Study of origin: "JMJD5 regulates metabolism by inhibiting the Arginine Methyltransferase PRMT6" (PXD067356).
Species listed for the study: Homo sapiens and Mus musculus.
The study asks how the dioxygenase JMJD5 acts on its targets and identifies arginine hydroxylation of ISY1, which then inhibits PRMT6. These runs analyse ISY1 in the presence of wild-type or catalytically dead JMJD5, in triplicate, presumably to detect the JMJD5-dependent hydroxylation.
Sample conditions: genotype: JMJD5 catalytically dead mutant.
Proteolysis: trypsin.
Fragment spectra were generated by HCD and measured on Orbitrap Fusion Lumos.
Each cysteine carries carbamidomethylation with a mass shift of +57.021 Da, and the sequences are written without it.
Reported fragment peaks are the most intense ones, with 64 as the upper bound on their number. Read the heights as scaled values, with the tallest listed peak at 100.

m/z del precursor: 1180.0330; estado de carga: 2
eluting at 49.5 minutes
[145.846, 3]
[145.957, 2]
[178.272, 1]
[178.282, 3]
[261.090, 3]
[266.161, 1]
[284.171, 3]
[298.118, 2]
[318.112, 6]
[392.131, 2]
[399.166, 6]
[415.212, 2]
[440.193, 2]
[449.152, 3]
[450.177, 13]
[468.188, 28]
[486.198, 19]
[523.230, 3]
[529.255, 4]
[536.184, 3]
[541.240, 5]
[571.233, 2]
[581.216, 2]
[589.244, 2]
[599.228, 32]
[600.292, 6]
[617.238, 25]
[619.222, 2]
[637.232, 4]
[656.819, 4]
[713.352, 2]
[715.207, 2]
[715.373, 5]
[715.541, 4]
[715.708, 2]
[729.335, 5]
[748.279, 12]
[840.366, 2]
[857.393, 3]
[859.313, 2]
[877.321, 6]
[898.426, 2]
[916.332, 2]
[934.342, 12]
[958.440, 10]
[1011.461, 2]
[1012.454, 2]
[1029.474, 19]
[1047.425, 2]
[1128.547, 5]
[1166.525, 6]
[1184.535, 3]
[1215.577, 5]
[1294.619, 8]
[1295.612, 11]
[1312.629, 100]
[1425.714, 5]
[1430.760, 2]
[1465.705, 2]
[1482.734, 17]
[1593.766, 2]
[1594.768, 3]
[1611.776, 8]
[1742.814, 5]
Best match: (pyro)-QWTSMMEGLPSVATQEANMHK - 0.99
Mods: cyclisation to pyroglutamate on the N-terminus
Formula: C100H155N27O33S3
Matched intensity: 84%
Cleavages seen: 18 of 20
Order not shown by the fragments: Q1-W2, H20-K21
Ions assigned: {"y2": 284.171, "y3": 415.212, "y4": 529.255, "y5": 600.292, "y6": 729.335, "y7": 857.393, "y8": 958.440, "y9": 1029.474, "y10": 1128.547, "y11": 1215.577, "y12": 1312.629, "y12++": 656.819, "y13": 1425.714, "y14": 1482.734, "y15": 1611.776, "y16": 1742.814, "b2": 298.118, "b3": 399.166, "b4": 486.198, "b5": 617.238, "b6": 748.279, "b7": 877.321, "b8": 934.342, "b9": 1047.425, "y2-H2O": 266.161, "y7-NH3": 840.366, "y9-H2O": 1011.461, "y9-NH3": 1012.454, "y12-H2O": 1294.619, "y12-NH3": 1295.612, "y14-NH3": 1465.705, "y15-H2O": 1593.766, "b4-H2O": 468.188, "b5-H2O": 599.228, "b7-H2O": 859.313, "b8-H2O": 916.332, "a5": 589.244, "internal-ME": 261.090, "internal-MEG": 318.112, "internal-MME": 392.131, "internal-MMEG": 449.152, "y15-H2O isotope": 1594.768}